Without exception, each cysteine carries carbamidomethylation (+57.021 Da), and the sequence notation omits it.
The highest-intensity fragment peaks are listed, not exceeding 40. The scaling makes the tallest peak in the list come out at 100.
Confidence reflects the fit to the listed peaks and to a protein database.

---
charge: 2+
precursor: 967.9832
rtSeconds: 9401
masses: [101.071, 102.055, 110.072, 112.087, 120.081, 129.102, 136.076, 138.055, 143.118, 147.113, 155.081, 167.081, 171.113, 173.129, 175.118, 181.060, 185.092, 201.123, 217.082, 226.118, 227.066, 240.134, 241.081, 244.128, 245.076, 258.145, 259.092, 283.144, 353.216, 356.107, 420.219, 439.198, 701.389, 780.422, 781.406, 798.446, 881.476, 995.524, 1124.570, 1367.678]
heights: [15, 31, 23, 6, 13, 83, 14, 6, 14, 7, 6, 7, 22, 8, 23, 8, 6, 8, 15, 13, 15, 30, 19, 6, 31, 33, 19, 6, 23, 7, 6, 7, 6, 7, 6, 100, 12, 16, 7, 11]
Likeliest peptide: GLSLVDKENT(+79.97)PPALSGTR
Confidence in the match: 0.99
Mods: phosphorylation on T10; Chemical formula: C79H136N23O31P; Calculated mass: 1933.9510 Da; Backbone bonds with an ion: 6 of 17; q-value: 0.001; Protein match: Ribonucleoside-diphosphate reductase subunit M2 (RRM2, P31350); Location: 24-41; Species: Homo sapiens; Order not shown by the fragments: G1-L2, L4-T10, P12-L14, S15-T17
Identified fragments: Imm-E = 102.055, Imm-R-NH3 = 112.087, a2 = 143.118, b2 = 171.113, internal-LS-CO = 173.129, y1 = 175.118, internal-LS = 201.123, b3-H2O = 240.134, internal-DK = 244.128, b3 = 258.145, b4-H2O = 353.216, y4 = 420.219, y7 = 701.389, y8 = 798.446, y9-H3PO4 = 881.476, y10-H3PO4 = 995.524, y11-H3PO4 = 1124.570, y13-H3PO4 = 1367.678

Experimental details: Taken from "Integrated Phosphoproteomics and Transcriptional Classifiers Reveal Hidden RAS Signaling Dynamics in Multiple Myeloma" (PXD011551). The sample was prepared from Homo sapiens. Recorded for this sample: health: multiple myeloma; strain: MM.1S; extract: phosphopeptide enrichment (Fe3+-IMAC). Digestion enzyme: trypsin. Which instrument and fragmentation? Q Exactive Plus and HCD.